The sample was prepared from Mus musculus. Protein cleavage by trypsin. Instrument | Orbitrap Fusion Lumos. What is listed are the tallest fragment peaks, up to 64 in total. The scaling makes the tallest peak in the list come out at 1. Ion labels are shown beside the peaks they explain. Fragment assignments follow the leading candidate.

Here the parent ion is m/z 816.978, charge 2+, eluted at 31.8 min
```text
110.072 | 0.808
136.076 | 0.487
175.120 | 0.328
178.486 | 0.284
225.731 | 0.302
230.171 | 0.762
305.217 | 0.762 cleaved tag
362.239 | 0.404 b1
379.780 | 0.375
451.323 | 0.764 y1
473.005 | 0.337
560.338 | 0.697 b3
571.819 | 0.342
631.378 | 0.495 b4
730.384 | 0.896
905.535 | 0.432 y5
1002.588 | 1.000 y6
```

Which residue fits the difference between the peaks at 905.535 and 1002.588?
The gap amounts to 97.053; the matching residue is proline (P) at residue mass 97.053.

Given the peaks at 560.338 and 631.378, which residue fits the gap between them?
Between the peaks lies a gap of 71.040, matching alanine (A), for which the residue mass is 71.037.

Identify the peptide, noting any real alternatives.
#1 [TMTpro]-GPTAPPELDK[TMTpro]: 0.99